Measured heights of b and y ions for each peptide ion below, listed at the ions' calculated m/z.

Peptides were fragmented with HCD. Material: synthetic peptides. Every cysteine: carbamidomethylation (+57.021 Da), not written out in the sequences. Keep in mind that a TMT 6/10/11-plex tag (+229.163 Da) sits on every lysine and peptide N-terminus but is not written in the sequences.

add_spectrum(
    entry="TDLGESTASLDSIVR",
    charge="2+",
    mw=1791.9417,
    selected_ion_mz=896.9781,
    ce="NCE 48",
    msms=[
    (175.119, 74.0, "y1"),
    (274.187, 12.0, "y2"),
    (331.218, 21.0, "b1"),
    (387.271, 4.0, "y3"),
    (446.245, 100.0, "b2"),
    (474.303, 44.0, "y4"),
    (559.329, 19.0, "b3"),
    (589.330, 1.0, "y5"),
    (616.350, 24.0, "b4"),
    (702.414, 1.0, "y6"),
    (745.393, 21.0, "b5"),
    (832.425, 9.0, "b6"),
    (860.484, 1.0, "y8"),
    (933.473, 4.0, "b7"),
    (1091.542, 2.0, "b9")
]
)

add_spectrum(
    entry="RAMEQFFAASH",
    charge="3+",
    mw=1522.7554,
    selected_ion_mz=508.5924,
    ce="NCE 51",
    msms=[
    (156.077, 100.0, "y1"),
    (193.639, 5.0, "b1 2+"),
    (229.158, 3.0, "b2 2+"),
    (243.109, 12.0, "y2"),
    (294.678, 2.0, "b3 2+"),
    (314.146, 3.0, "y3"),
    (359.199, 23.0, "b4 2+"),
    (386.271, 4.0, "b1"),
    (423.229, 30.0, "b5 2+"),
    (496.763, 6.0, "b6 2+"),
    (570.297, 2.0, "b7 2+"),
    (588.349, 2.0, "b3"),
    (717.392, 15.0, "b4"),
    (845.450, 13.0, "b5"),
    (992.518, 4.0, "b6")
]
)

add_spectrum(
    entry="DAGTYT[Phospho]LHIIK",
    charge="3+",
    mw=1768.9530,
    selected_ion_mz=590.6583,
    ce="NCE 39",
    msms=[
    (345.197, 11.0, "b1"),
    (370.255, 16.0, "y4 2+"),
    (376.276, 56.0, "y1"),
    (416.234, 4.0, "b2"),
    (426.797, 1.0, "y5 2+"),
    (473.256, 7.0, "b3"),
    (489.360, 100.0, "y2"),
    (574.303, 23.0, "b4"),
    (584.766, 1.0, "b8 2+"),
    (602.444, 61.0, "y3"),
    (737.367, 9.0, "b5"),
    (739.503, 15.0, "y4"),
    (852.587, 1.0, "y5")
]
)

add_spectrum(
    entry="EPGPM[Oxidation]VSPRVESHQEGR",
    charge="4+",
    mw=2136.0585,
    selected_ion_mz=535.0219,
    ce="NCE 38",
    msms=[
    (175.119, 5.0, "y1"),
    (181.095, 3.0, "y3 2+"),
    (232.140, 17.0, "y2"),
    (245.124, 1.0, "y4 2+"),
    (313.654, 8.0, "y5 2+"),
    (357.170, 12.0, "y6 2+"),
    (359.213, 38.0, "b1"),
    (361.183, 16.0, "y3"),
    (398.871, 2.0, "y10 3+"),
    (427.881, 3.0, "y11 3+"),
    (456.266, 4.0, "b2"),
    (460.904, 2.0, "y12 3+"),
    (471.225, 5.0, "y8 2+"),
    (489.242, 37.0, "y4"),
    (513.287, 100.0, "b3"),
    (542.267, 11.0, "y14 3+"),
    (561.274, 1.0, "y15 3+"),
    (593.625, 11.0, "y16 3+"),
    (597.802, 26.0, "y10 2+"),
    (598.818, 5.0, "b9 2+"),
    (626.300, 5.0, "y5"),
    (635.982, 1.0, "b15 3+"),
    (641.318, 44.0, "y11 2+"),
    (690.853, 48.0, "y12 2+"),
    (712.874, 10.0, "b11 2+"),
    (756.390, 15.0, "b12 2+"),
    (757.375, 9.0, "b5"),
    (764.370, 8.0, "y13 2+"),
    (824.919, 3.0, "b13 2+"),
    (841.407, 1.0, "y15 2+"),
    (842.375, 3.0, "y7"),
    (941.444, 2.0, "y8")
]
)

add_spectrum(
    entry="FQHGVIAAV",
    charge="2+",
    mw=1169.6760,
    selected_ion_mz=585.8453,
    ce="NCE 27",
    msms=[
    (118.086, 1.0, "y1"),
    (189.123, 6.0, "y2"),
    (260.160, 3.0, "y3"),
    (350.192, 47.0, "b4 2+"),
    (373.245, 4.0, "y4"),
    (399.727, 100.0, "b5 2+"),
    (456.269, 86.0, "b6 2+"),
    (491.787, 97.0, "b7 2+"),
    (505.297, 2.0, "b2"),
    (527.306, 44.0, "b8 2+"),
    (642.356, 3.0, "b3"),
    (699.378, 2.0, "b4"),
    (798.446, 6.0, "b5"),
    (911.530, 2.0, "b6"),
    (982.567, 1.0, "b7")
]
)